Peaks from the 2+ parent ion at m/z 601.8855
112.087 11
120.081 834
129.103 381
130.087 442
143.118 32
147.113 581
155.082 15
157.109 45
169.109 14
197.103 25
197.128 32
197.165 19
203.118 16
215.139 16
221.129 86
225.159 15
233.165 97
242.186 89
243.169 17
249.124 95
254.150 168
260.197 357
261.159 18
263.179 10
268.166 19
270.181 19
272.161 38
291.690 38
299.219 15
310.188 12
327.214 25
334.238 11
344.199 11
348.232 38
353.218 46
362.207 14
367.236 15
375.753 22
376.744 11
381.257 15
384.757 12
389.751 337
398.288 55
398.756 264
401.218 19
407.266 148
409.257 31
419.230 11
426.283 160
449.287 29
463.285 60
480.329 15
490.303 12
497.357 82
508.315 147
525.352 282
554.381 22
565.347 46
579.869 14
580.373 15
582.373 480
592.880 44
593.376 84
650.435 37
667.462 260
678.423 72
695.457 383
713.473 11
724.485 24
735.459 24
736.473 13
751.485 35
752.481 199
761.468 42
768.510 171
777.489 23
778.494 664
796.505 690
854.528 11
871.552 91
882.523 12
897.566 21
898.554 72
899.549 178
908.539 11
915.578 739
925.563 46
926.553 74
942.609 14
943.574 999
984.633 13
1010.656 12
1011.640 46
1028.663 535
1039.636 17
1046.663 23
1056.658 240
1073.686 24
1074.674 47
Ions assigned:
147.113 → y1+
260.197 → y2+
407.266 → y3+
508.315 → y4+
678.423 → y6+
777.489 → y7+
1046.663 → y10+
327.214 → b3+
426.283 → b4+
525.352 → b5+
263.179 → b5++
582.373 → b6+
291.690 → b6++
695.457 → b7+
348.232 → b7++
796.505 → b8+
398.756 → b8++
943.574 → b9+
1056.658 → b10+
129.103 → y1-H2O+
130.087 → y1-NH3+
242.186 → y2-H2O+
243.169 → y2-NH3+
490.303 → y4-H2O+
197.103 → b2-NH3+
310.188 → b3-NH3+
409.257 → b4-NH3+
565.347 → b6-NH3+
778.494 → b8-H2O+
389.751 → b8-H2O++
925.563 → b9-H2O+
926.553 → b9-NH3+
463.285 → b9-H2O++
1039.636 → b10-NH3+
299.219 → a3+
398.288 → a4+
497.357 → a5+
554.381 → a6+
667.462 → a7+
768.510 → a8+
915.578 → a9+
1028.663 → a10+
592.880 → precursor-H2O++
593.376 → precursor-NH3++
197.128 → int(IT-H2O)
215.139 → int(IT)
221.129 → int(TF-CO)
233.165 → int(FI-CO)
249.124 → int(TF)
254.150 → int(GIT-H2O)
261.159 → int(FI)
270.181 → int(GLV)
272.161 → int(GIT)
344.199 → int(ITF-H2O)
362.207 → int(ITF)
419.230 → int(GITF)
112.087 → imm(R-NH3)
120.081 → imm(F)
Candidate sequences:
1) RGLVVGITFIK (prob. 99%)
Modifications: none
Formula: C57H99N15O13
Calculated monoisotopic mass: 1201.7547 Da
Bonds covered: 9 of 10
Protein match: KICSTOR complex protein kaptin (KPTN, Q9Y664)
Protein positions: 93-103
Protein's organism: Homo sapiens
Order not shown by the fragments: G2-L3

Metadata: The biological material was derived from Homo sapiens. The proteins had been digested by trypsin. These are HCD spectra.